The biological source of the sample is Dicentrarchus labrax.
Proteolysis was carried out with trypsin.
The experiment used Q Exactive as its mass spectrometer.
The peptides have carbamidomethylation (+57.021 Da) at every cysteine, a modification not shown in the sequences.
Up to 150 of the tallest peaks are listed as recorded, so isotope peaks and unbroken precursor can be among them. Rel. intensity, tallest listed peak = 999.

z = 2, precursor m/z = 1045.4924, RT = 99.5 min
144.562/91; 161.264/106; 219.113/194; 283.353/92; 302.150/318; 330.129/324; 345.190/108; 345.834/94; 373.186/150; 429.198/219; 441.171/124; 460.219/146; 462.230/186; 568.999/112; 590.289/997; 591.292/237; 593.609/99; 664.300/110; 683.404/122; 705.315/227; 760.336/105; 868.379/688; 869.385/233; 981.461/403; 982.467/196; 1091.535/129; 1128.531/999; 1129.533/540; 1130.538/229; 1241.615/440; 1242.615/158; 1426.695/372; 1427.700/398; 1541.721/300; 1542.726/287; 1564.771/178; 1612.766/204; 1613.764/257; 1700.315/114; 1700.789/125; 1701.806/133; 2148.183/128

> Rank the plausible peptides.
1. FATASADGQIFIYDGATGER (high)

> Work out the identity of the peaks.
219.113 (b2), 302.150 (b3-18), 373.186 (b4-18), 460.219 (b5-18), 462.230 (y4), 590.289 (y6), 591.292 (y6 isotope), 664.300 (b7), 705.315 (y7), 868.379 (y8), 869.385 (y8 isotope), 981.461 (y9), 982.467 (y9 isotope), 1128.531 (y10), 1129.533 (y10 isotope), 1130.538 (y10 2nd isotope), 1241.615 (y11), 1242.615 (y11 isotope), 1426.695 (y13), 1427.700 (y13 isotope), 1541.721 (y14), 1542.726 (y14 isotope), 1612.766 (y15), 1613.764 (y15 isotope)

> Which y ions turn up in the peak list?
y4, y6, y7, y8, y9, y10, y11, y13, y14 and y15.

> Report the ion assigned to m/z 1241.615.
The peak at m/z 1241.615 belongs to y11, i.e. the last 11 residues (IFIYDGATGER), charge 1+.

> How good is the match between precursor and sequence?
Error -2.4 ppm vs. calculated m/z 1045.4949.